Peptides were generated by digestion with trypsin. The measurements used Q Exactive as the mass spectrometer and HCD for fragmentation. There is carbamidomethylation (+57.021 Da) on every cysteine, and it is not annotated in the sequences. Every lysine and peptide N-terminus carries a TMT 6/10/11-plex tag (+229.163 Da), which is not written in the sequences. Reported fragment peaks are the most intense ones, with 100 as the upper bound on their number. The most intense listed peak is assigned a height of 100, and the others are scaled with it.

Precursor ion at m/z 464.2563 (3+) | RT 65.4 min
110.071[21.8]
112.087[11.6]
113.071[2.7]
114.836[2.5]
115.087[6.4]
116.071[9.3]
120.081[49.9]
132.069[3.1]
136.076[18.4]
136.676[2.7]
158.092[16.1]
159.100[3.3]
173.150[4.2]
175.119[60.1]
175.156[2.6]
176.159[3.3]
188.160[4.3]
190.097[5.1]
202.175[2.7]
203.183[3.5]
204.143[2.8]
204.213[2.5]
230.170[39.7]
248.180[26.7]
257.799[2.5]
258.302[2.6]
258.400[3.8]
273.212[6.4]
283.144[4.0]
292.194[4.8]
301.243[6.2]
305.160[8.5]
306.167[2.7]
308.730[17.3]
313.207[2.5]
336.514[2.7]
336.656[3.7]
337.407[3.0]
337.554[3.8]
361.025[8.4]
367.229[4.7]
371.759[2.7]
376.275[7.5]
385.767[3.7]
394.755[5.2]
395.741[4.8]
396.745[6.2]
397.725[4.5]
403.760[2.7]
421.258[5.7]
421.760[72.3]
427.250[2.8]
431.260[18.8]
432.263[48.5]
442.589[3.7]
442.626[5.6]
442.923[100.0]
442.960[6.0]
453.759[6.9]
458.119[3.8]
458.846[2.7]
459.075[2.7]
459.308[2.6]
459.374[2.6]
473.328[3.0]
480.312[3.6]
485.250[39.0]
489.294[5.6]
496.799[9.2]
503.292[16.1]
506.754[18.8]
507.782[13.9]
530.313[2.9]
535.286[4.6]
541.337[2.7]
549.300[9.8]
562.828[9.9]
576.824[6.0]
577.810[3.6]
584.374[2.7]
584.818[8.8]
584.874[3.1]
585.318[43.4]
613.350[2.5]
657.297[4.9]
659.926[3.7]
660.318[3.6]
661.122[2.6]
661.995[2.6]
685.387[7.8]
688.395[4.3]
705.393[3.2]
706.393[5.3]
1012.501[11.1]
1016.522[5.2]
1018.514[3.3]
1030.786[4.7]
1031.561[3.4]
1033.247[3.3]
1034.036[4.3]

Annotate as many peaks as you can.
442.923 -> prec-CH4SO+++, 175.119 -> y1, 120.081 -> F immonium, 230.170 -> intact tag, 485.250 -> y3, 136.076 -> Y immonium, 158.092 -> y1-NH3, 507.782 -> y6++, 112.087 -> R-NH3 immonium, 305.160 -> y2-NH3, 453.759 -> b4++, 657.297 -> y5, 535.286 -> b5++, 530.313 -> KGD internal

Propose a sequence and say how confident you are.
- M[Oxidation]KGDYFR - 0.98